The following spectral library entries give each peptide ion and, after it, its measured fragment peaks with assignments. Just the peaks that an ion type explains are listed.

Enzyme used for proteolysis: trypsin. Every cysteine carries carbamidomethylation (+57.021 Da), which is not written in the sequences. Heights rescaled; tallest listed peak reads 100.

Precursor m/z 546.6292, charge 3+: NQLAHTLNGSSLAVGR
173.129	9	int. SL-CO
175.119	9	y1+
201.124	4	int. SL
209.103	10	int. AH
215.114	6	a2+
226.082	18	b2-NH3+
232.141	16	y2+
239.114	8	int. HT
243.109	24	b2+
322.188	7	int. LAH
331.209	32	y3+
356.193	6	b3+
402.246	100	y4+
423.237	5	int. LAHT
515.331	36	y5+
564.289	4	b5+
597.324	6	y12-H2O++
602.363	45	y6+
606.328	7	y12++
641.849	5	y13++
665.335	7	b6+
689.392	17	y7+
689.883	5	y14-NH3++
698.389	7	y14++
746.419	23	y8+
778.421	4	b7+
860.460	26	y9+
949.482	4	b9+
973.544	10	y10+
1074.592	13	y11+
1105.532	5	b11-H2O+
Reliability: 99%

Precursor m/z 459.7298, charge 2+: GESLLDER
84.045	51	imm. E-H2O
86.097	76	imm. L/I
102.055	46	imm. E
159.076	80	a2+
173.129	42	int. SL-CO
175.119	17	y1+
183.113	5	int. SL-H2O
187.072	56	b2+
201.124	19	int. SL
229.118	4	int. LD
256.093	23	b3-H2O+
274.104	25	b3+
304.161	100	y2+
419.188	45	y3+
532.273	76	y4+
645.354	11	y5+
732.385	14	y6+
Reliability: 99%

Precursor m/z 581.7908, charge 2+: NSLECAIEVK
84.045	20	imm. E-H2O
84.081	29	imm. K-NH3
86.097	100	imm. L/I
87.056	25	a1+
129.102	28	y1-H2O+
130.086	28	y1-NH3+
147.113	40	y1+
173.128	26	int. SL-CO
174.088	21	a2+
201.123	11	int. SL
202.082	24	b2+
246.182	23	y2+
297.156	10	b3-H2O+
315.166	10	b3+
357.213	10	y3-H2O+
488.307	10	y4+
719.375	35	y6+
830.417	95	y7-H2O+
848.422	44	y7+
961.508	9	y8+
Reliability: 99%

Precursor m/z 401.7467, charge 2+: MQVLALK
72.082	72	imm. V
84.045	23	imm. Q-NH3
84.081	27	imm. K-NH3
86.097	100	imm. L/I
104.053	97	imm. M
129.103	39	y1-H2O+
130.087	22	y1-NH3+
147.113	39	y1+
185.165	45	int. VL-CO
213.160	15	int. VL
243.080	14	b2-NH3+
260.106	34	b2+
260.197	20	y2+
284.198	16	int. VLA
331.235	20	y3+
444.317	13	y4+
543.388	12	y5+
Reliability: 99%